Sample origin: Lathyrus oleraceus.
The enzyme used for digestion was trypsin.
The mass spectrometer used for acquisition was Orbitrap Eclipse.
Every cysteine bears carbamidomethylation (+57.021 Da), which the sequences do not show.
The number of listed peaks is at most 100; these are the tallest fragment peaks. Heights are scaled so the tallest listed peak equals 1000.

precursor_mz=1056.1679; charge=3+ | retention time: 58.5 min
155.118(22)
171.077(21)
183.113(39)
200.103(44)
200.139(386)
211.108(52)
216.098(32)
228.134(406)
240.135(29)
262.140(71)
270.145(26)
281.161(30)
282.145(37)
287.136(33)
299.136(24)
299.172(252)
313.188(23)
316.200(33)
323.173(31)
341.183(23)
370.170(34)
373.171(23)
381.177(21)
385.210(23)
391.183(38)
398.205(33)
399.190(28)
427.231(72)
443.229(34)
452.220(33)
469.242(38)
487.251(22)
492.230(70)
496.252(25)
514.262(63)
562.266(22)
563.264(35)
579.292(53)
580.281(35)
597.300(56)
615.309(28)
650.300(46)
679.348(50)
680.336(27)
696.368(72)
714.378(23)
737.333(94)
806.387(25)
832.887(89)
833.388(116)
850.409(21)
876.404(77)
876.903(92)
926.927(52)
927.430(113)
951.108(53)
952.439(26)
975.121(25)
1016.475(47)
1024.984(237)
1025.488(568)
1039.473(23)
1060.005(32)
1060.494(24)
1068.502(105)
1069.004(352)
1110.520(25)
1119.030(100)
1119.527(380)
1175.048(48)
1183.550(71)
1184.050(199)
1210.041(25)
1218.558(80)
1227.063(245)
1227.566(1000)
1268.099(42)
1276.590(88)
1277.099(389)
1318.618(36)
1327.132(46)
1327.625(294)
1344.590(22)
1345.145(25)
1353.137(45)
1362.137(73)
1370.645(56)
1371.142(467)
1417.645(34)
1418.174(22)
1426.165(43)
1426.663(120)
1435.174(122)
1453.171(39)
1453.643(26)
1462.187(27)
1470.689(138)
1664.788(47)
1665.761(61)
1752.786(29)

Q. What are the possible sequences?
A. NLAQSTVSETSPVTSPESSREEISSATEDK
Posterior probability: 99%

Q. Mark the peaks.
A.
y2 +DK: 262.140
y3 +E: 391.183
y4 +T: 492.230
y5 +A: 563.264
y6 +S: 650.300
y7 +S: 737.333
y8 +I: 850.409
y15++: 832.887
y16++ +S: 876.404
y17++ +T: 926.927
y19++ +PV: 1024.984
y20++ +S: 1068.502
y21++ +T: 1119.030
y22++ +E: 1183.550
y23++ +S: 1227.063
y24++ +V: 1276.590
y25++ +T: 1327.132
y26++ +S: 1370.645
b2 +NL: 228.134
b3 +A: 299.172
b4 +Q: 427.231
b5 +S: 514.262
b6 +T: 615.309
b7 +V: 714.378
b28++: 1453.171
y3-H2O: 373.171
y8-NH3: 833.388
y19-NH3++: 1016.475
y21-NH3++: 1110.520
y22-NH3++: 1175.048
y23-NH3++: 1218.558
y24-NH3++: 1268.099
y25-NH3++: 1318.618
y26-NH3++: 1362.137
y27-NH3++: 1426.165
b2-NH3: 211.108
b3-H2O: 281.161
b3-NH3: 282.145
b5-H2O: 496.252
b6-H2O: 597.300
b7-H2O: 696.368
a2: 200.139
AQS internal: 287.136
LAQ internal: 313.188
TSPV internal: 385.210
y16++ 13C: 876.903
y17++ 13C: 927.430
y19++ 13C: 1025.488
y27-NH3++ 13C: 1426.663

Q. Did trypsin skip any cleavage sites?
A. 1 skipped, after R20.